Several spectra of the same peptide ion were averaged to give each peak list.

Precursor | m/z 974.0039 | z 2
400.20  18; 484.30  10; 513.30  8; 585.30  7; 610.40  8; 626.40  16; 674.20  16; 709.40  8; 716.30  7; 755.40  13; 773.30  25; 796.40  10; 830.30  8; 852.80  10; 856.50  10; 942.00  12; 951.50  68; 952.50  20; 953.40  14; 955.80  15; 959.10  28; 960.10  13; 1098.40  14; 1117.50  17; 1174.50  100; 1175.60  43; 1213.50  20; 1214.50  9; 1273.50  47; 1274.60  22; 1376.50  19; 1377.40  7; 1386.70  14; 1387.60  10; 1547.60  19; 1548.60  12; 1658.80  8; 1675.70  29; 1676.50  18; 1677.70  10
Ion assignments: y3 400.20, y4 513.30, y5 626.40, y6 755.40, y7 856.50, y9 1117.50, y10 1174.50, y11 1273.50, y12 1386.70, b7 674.20, b8 773.30, b9 830.30, b15 1547.60, b16 1675.70, b16-NH3 1658.80, y10+i 1175.60, y11+i 1274.60, y12+i 1387.60, b15+i 1548.60, b16+i 1676.50
Proposed peptide: VGGM[Oxidation]AEIVGFNTELLQPR
Assignment confidence: 0.99
Matched intensity: 59% | Bond coverage: 10 of 17 | From protein: D-amino acid dehydrogenase (dadA, P0A6J5) | Protein's organism: Escherichia coli | Order not shown by the fragments: V1-E6, F10-N11, P17-R18

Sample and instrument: This one is from Escherichia coli. The fragmentation method was CID. Fragment m/z values are accurate only to about 0.5.